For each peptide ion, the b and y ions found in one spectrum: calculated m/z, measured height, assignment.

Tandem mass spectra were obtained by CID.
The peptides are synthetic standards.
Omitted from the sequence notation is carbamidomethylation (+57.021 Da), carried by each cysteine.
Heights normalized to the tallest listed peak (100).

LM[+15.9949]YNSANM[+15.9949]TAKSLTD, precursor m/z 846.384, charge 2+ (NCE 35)
235.092 1 y2+
261.127 6 b2+
348.177 3 y3+
368.198 1 y7++
424.190 7 b3+
435.209 7 y4+
534.255 2 y10++
538.233 13 b4+
563.304 39 y5+
625.265 5 b5+
629.284 4 b11++
634.341 19 y6+
672.800 42 b12++
696.302 15 b6+
716.325 27 y13++
729.342 60 b13++
735.388 27 y7+
779.866 100 b14++
789.842 13 y14++
810.345 14 b7+
882.424 13 y8+
957.380 13 b8+
996.467 28 y9+
1058.428 9 b9+
1067.504 19 y10+
1129.465 32 b10+
1154.536 27 y11+
1257.560 38 b11+
1268.579 19 y12+
1344.592 17 b12+
1431.642 38 y13+
1457.676 21 b13+
1558.724 1 b14+
1578.677 1 y14+

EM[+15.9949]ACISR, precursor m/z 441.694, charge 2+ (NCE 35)
175.119 13 y1+
262.151 100 y2+
268.136 2 y4++
277.085 4 b2+
303.655 3 y5++
348.122 4 b3+
375.235 44 y3+
377.173 6 y6++
508.153 1 b4+
535.266 25 y4+
606.303 29 y5+
621.237 2 b5+
708.269 3 b6+
753.338 1 y6+

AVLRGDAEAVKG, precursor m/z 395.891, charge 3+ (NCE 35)
152.105 1 y3++
171.113 8 b2+
187.624 1 y4++
204.134 1 y2+
220.653 1 b4++
249.163 1 b5++
252.145 1 y5++
284.197 1 b3+
287.663 1 y6++
303.203 2 y3+
306.677 1 b6++
342.195 2 b7++
345.177 1 y7++
373.688 1 y8++
374.240 8 y4+
406.717 3 b8++
440.298 1 b4+
442.235 4 b9++
451.738 3 y9++
497.319 1 b5+
503.282 2 y5+
508.280 100 y10++
555.817 1 b11++
557.814 3 y11++
574.320 1 y6+
612.346 1 b6+
683.383 1 b7+
689.346 1 y7+
746.368 1 y8+
812.426 1 b8+
883.463 1 b9+
982.532 1 b10+

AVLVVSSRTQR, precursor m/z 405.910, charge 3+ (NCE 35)
152.092 1 y2++
171.113 10 b2+
175.119 1 y1+
202.616 1 y3++
280.667 1 y4++
284.197 3 b3+
303.178 1 y2+
324.183 1 y5++
367.699 2 y6++
383.265 3 b4+
417.233 8 y7++
457.277 1 b9++
466.767 12 y8++
482.334 1 b5+
521.306 1 b10++
523.309 100 y9++
560.326 1 y4+
569.366 1 b6+
572.844 1 y10++
647.358 1 y5+
656.398 1 b7+
734.390 1 y6+

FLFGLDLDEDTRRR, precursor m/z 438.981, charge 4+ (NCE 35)
166.114 1 y2++
175.119 1 y1+
196.794 1 y4+++
235.137 1 y5+++
244.164 1 y3++
261.160 6 b2+
278.151 1 y6+++
294.688 1 y4++
316.493 1 y7+++
331.220 1 y2+
352.202 1 y5++
354.188 4 y8+++
392.530 3 y9+++
408.228 1 b3+
416.723 3 y6++
430.225 1 y10+++
449.232 4 y11+++
465.250 1 b4+
474.236 9 y7++
487.321 1 y3+
498.255 100 y12+++
530.778 3 y8++
535.950 8 y13+++
578.334 1 b5+
588.292 5 y9++
588.369 5 y4+
644.834 4 y10++
673.345 3 y11++
693.361 2 b6+
703.396 1 y5+
746.879 1 y12++
806.445 1 b7+
921.472 1 b8+
1050.514 1 b9+
1165.541 1 b10+

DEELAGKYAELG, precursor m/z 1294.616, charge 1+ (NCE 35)
374.119 2 b3+
389.203 1 y4+
487.203 6 b4+
552.266 1 y5+
558.241 14 b5+
615.262 9 b6+
680.361 8 y6+
737.383 20 y7+
743.357 11 b7+
808.420 11 y8+
906.420 53 b8+
921.504 11 y9+
977.457 35 b9+
1050.547 10 y10+
1106.500 56 b10+
1179.589 32 y11+
1219.584 100 b11+

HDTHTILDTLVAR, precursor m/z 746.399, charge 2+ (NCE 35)
246.156 4 y2+
253.093 32 b2+
345.224 6 y3+
353.169 1 b6++
354.141 12 b3+
450.779 1 y8++
458.309 7 y4+
467.225 3 b8++
491.200 14 b4+
501.303 1 y9++
517.749 8 b9++
559.356 75 y5+
569.833 13 y10++
574.291 20 b10++
592.247 19 b5+
620.356 27 y11++
623.825 8 b11++
674.383 29 y6+
677.870 39 y12++
705.331 30 b6+
787.467 70 y7+
818.416 14 b7+
900.551 64 y8+
933.442 59 b8+
1001.599 73 y9+
1034.490 9 b9+
1138.658 54 y10+
1147.574 5 b10+
1239.706 100 y11+
1246.643 10 b11+
1317.680 13 b12+
1354.733 7 y12+

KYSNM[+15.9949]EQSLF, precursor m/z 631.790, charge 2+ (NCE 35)
279.170 14 y2+
292.166 5 b2+
320.642 1 b5++
366.202 7 y3+
379.198 5 b3+
385.163 1 b6++
449.192 7 b7++
492.708 33 b8++
494.261 8 y4+
549.250 100 b9++
623.304 22 y5+
640.276 5 b5+
769.319 43 b6+
770.339 14 y6+
884.382 6 y7+
897.377 41 b7+
971.414 6 y8+
984.409 47 b8+
1097.493 47 b9+
1134.477 1 y9+

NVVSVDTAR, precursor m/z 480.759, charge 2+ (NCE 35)
175.119 1 y1+
214.119 34 b2+
231.619 1 y4++
246.156 1 y2+
281.153 1 y5++
313.187 28 b3+
324.669 1 y6++
347.204 2 y3+
374.203 2 y7++
400.219 5 b4+
423.738 1 y8++
462.231 13 y4+
499.287 2 b5+
561.299 9 y5+
614.314 1 b6+
648.331 52 y6+
715.362 1 b7+
747.400 100 y7+
786.399 1 b8+
846.468 1 y8+

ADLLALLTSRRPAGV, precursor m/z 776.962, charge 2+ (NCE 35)
246.145 1 y3+
300.155 3 b3+
343.198 3 y4+
413.239 2 b4+
422.243 1 y8++
478.785 1 y9++
484.277 5 b5+
499.299 6 y5+
535.327 1 y10++
570.846 2 y11++
597.361 6 b6+
605.867 11 b11++
627.388 2 y12++
654.393 1 b12++
655.400 1 y6+
683.930 100 y13++
689.912 2 b13++
710.445 3 b7+
718.423 3 b14++
741.444 1 y14++
742.432 1 y7+
811.492 1 b8+
843.480 2 y8+
898.524 1 b9+
956.564 2 y9+
1054.625 4 b10+
1069.648 1 y10+
1140.685 1 y11+
1210.727 1 b11+
1253.769 1 y12+
1307.779 1 b12+
1378.817 1 b13+

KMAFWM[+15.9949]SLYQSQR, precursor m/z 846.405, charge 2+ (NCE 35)
260.143 5 b2+
303.178 7 y2+
331.180 10 b3+
390.210 21 y3+
406.185 1 b6++
441.227 3 y7++
478.248 16 b4+
506.243 5 b8++
518.268 26 y4+
587.775 23 b9++
607.785 8 y9++
651.804 13 b10++
664.328 38 b5+
681.319 100 y10++
681.331 100 y5+
716.838 4 y11++
759.349 20 b12++
782.358 95 y12++
794.416 28 y6+
811.363 23 b6+
881.448 88 y7+
898.395 10 b7+
1011.479 18 b8+
1028.483 45 y8+
1174.542 16 b9+
1214.562 49 y9+
1302.601 16 b10+
1361.631 22 y10+
1389.633 5 b11+
1432.668 26 y11+
1517.692 7 b12+
1563.708 13 y12+

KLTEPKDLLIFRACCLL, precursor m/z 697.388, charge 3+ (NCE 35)
236.642 1 b4++
242.186 2 b2+
245.186 3 y2+
285.168 1 b5++
343.234 2 b3+
349.216 1 b6++
396.696 1 y6++
405.217 7 y3+
463.271 3 b8++
470.231 2 y7++
472.277 10 b4+
519.813 10 b9++
526.773 2 y8++
565.247 5 y4+
569.329 2 b5+
576.355 20 b10++
583.315 1 y9++
636.284 5 y5+
639.857 1 y10++
649.890 6 b11++
727.940 25 b12++
761.418 1 y12++
763.459 23 b13++
792.385 8 y6+
809.944 7 y13++
812.451 2 b7+
843.474 41 b14++
874.465 1 y14++
923.489 80 b15++
924.989 42 y15++
925.535 13 b8+
939.454 21 y7+
980.031 100 b16++
1038.619 4 b9+
1052.538 11 y8+
1151.703 2 b10+
1165.622 2 y9+
1278.706 1 y10+
1298.772 1 b11+
1393.733 1 y11+
1454.873 1 b12+

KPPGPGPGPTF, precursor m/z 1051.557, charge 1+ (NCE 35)
364.187 2 y3+
380.229 1 b4+
421.208 1 y4+
477.282 1 b5+
518.261 18 y5+
534.303 3 b6+
575.282 5 y6+
631.356 1 b7+
672.335 44 y7+
688.378 4 b8+
729.357 39 y8+
785.430 1 b9+
826.409 100 y9+
886.478 7 b10+
923.462 84 y10+

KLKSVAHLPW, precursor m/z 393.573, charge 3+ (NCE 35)
185.644 1 b3++
205.097 28 y1+
229.160 1 b4++
242.186 2 b2+
276.650 1 y4++
278.694 2 b5++
302.150 100 y2+
312.169 1 y5++
314.213 1 b6++
361.703 2 y6++
370.281 5 b3+
382.742 68 b7++
405.219 2 y7++
415.234 9 y3+
439.285 81 b8++
457.313 1 b4+
469.266 2 y8++
487.811 55 b9++
525.808 24 y9++
552.293 1 y4+
556.382 1 b5+
623.330 5 y5+
627.419 1 b6+
722.398 1 y6+
764.478 1 b7+
809.430 1 y7+
877.562 2 b8+